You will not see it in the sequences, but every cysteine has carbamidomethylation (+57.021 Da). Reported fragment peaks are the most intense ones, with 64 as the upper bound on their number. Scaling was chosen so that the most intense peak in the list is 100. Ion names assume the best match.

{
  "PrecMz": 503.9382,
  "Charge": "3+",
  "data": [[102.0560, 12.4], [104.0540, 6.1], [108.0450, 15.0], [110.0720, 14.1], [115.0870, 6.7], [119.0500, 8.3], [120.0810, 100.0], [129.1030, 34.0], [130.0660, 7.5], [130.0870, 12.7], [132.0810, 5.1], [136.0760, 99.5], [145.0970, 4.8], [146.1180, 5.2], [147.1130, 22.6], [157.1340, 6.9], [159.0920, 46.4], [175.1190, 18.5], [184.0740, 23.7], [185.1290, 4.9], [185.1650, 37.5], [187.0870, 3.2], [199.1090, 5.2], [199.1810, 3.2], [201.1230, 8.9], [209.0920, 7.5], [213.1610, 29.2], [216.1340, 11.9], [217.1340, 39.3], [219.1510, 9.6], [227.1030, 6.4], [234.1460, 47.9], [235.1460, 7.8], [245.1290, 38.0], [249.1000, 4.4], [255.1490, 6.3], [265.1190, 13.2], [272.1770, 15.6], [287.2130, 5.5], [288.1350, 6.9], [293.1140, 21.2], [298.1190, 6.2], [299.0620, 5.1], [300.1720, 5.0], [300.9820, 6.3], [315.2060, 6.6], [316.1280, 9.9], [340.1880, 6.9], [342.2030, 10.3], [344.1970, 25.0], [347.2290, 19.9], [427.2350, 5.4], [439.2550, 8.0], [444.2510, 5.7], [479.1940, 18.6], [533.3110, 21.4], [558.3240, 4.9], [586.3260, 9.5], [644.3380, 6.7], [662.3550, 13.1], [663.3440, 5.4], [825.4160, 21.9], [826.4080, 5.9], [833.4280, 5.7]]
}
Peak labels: immonium F (120.0810), immonium Y (136.0760), y2 (234.1460), immonium W (159.0920), int. PF-CO (217.1340), int. PF (245.1290), a2 (185.1650), y1-H2O (129.1030), b2 (213.1610), int. PFV (344.1970), y1 (147.1130), y6 (825.4160), y4 (533.3110), int. YE (293.1140), y3 (347.2290), int. YEW (479.1940), int. WI-CO (272.1770), int. YE-CO (265.1190), y5 (662.3550), y1-NH3 (130.0870), immonium E (102.0560), y2-H2O (216.1340), b3 (342.2030), int. EW (316.1280), b5 (586.3260), int. IS (201.1230), b4 (439.2550), int. EP-H2O (209.0920), int. EW-CO (288.1350), int. LEP (340.1880), y5-H2O (644.3380), int. EP (227.1030), int. EW-H2O (298.1190), int. EP-CO (199.1090), int. WI (300.1720)
Candidate: VLEPFVYEWISK
Reliability: very high
PTMs: none
Theoretical neutral mass: 1508.7915 Da
Intensity explained: 79%
Bond coverage: 10 of 11
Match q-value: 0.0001
Protein's organism: Neurospora crassa
Neutral mass: 1508.793 Da
Order taken from the database: V1-L2

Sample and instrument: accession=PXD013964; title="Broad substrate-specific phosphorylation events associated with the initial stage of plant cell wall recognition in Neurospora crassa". This one is from Neurospora crassa. Digestion protease: trypsin. Instrument for these spectra: Q Exactive.